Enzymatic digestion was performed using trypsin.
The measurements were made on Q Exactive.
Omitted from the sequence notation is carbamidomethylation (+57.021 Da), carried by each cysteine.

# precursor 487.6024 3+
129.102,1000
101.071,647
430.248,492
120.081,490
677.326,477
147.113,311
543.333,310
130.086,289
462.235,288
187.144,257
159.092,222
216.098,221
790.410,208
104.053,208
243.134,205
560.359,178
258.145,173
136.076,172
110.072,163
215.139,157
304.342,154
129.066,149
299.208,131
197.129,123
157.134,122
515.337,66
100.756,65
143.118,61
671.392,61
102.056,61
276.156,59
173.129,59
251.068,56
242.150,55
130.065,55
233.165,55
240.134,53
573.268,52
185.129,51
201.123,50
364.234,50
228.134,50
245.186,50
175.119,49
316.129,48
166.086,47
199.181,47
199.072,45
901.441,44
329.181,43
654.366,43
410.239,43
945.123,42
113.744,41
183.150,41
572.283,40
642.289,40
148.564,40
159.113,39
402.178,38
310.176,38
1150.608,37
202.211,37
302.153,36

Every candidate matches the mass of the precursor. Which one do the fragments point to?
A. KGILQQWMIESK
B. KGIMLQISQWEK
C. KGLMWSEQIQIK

Answer: B (KGIMLQISQWEK). Per candidate, the matched b and y ions number 2 for A, 9 for B and 3 for C.

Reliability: 99%
Peak labels: imm(Q) 101.071, imm(E) 102.056, imm(M) 104.053, y1-H2O 129.102, y1-NH3 130.086, y1 147.113, imm(W) 159.092, y2-H2O 258.145, y2 276.156, b3 299.208, int. GIM 302.153, int. QIS 329.181, int. SQW 402.178, b4 430.248, y3 462.235, a5 515.337, b5 543.333, y4-H2O 572.283, y4-NH3 573.268, b6-NH3 654.366, b6 671.392, y5 677.326, y6 790.410, y7-NH3 901.441